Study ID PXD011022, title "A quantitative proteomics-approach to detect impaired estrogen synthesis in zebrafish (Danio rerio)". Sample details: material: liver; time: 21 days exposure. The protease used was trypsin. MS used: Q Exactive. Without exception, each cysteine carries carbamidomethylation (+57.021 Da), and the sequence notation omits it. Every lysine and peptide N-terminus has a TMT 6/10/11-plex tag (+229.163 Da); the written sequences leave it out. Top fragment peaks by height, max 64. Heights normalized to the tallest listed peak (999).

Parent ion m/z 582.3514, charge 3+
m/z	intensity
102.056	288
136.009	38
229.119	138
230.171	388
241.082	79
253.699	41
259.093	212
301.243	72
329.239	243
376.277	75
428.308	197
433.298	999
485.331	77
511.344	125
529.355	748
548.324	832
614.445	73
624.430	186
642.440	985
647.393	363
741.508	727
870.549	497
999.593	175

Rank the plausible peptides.
VVTIVEEVVDGK 0.99

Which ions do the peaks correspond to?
{"102.06": "imm. E", "229.12": "internal-VE", "230.17": "tag ion", "241.08": "internal-EE-H2O", "259.09": "internal-EE", "301.24": "a1", "329.24": "b1", "376.28": "y1", "428.31": "b2", "433.30": "y2", "511.34": "b3-H2O", "529.36": "b3", "548.32": "y3", "614.45": "a4", "624.43": "b4-H2O", "642.44": "b4", "647.39": "y4", "741.51": "b5", "870.55": "b6", "999.59": "b7"}